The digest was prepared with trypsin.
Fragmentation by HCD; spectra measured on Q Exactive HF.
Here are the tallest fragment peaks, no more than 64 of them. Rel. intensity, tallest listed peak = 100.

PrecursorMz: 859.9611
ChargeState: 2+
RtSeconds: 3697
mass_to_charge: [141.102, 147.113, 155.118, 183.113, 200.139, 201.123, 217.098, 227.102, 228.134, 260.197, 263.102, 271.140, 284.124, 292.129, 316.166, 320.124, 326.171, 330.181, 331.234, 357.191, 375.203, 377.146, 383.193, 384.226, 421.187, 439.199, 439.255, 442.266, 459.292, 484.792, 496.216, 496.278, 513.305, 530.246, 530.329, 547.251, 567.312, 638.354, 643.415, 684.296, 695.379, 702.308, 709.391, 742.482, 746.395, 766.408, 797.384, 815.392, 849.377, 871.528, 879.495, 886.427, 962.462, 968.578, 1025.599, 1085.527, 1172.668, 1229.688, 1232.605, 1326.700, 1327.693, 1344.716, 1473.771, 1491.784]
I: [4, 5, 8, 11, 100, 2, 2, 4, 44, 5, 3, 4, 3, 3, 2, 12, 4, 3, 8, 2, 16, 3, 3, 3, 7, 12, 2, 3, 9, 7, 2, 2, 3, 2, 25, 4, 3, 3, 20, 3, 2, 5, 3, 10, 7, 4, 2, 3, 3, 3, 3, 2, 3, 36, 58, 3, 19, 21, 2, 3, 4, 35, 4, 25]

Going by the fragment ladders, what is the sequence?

From precursor m/z 859.9611 and charge 2+, the neutral mass comes to 1717.908 Da.

y ions read from the C-terminal end; the starting point is water plus a proton (19.018):
y1 147.113: +128.095 = K
y2 260.197: +113.084 = L/I
y3 331.234: +71.037 = A
y4 459.292: +128.058 = Q
y5 530.329: +71.037 = A
y6 643.415: +113.086 = L/I
y7 742.482: +99.067 = V
y8 871.528: +129.046 = E
y9 968.578: +97.050 = P
y10 1025.599: +57.021 = G
y11 1172.668: +147.069 = F
y12 1229.688: +57.020 = G
y13 1344.716: +115.028 = maybe D
y14 1491.784: +147.068 = F
From the last y ion to the whole peptide (MH+): 227.13 = perhaps A + R, or L/I + N, or Q + V (order unknown)

b-ion ladder, read starting at the N-terminus, from a single proton (1.007):
b2 228.134: +227.127 = perhaps A + R, or L/I + N, or Q + V (order unknown)
b3 375.203: +147.069 = F
b5 547.251: +172.048 = perhaps D + G (order unknown)

Putting the steps together: {227.127}F{115.028}GFGPEVLAQALK. This is not a full sequence. Leu and Ile weigh the same, so both are written L.

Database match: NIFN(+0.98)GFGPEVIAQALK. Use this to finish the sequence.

NI weighs 227.127, for the gap of 227.127.
N(+0.98) weighs 115.027, for the gap of 115.028.
The whole peptide comes to 1717.904 Da, against 1717.908 measured.

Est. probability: 99%
Identified fragments:
mz,ion
200.139,a2+
1025.599,y10+
228.134,b2+
968.578,y9+
1344.716,y13+
1491.784,y14+
530.329,y5+
1229.688,y12+
643.415,y6+
1172.668,y11+
375.203,b3+
320.124,internal FN(+0.98)G
742.482,y7+
459.292,y4+
331.234,y3+
484.792,y9++
746.395,y14++
147.113,y1+
260.197,y2+
326.171,internal PEV
1327.693,y13-NH3+
1473.771,y14-H2O+
547.251,b5+
271.140,internal AQA
227.102,internal PE
284.124,internal GPE
383.193,internal GPEV
871.528,y8+
638.354,internal PEVIAQ
263.102,internal FN(+0.98)
442.266,y4-NH3+
513.305,y10++
384.226,internal IAQA
1326.700,y13-H2O+
377.146,internal N(+0.98)GFG
439.255,internal PEVI
357.191,b3-H2O+